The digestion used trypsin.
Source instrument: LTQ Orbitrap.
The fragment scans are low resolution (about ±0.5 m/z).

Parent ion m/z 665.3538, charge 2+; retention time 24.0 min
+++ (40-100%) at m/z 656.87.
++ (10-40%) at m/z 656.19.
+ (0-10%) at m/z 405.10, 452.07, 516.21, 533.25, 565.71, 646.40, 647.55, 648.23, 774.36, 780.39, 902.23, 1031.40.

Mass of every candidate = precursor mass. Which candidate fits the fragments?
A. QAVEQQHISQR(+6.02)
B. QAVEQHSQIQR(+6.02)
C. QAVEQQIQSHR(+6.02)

Option: C; peptide: QAVEQQIQSHR(+6.02). Matching b and y ions: 7 for A, 7 for B and 9 for C.

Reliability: very strong, 99%
Peak labels: 405.10 = y3, 533.25 = y4, 646.40 = y5, 656.19 = precursor-H2O 2+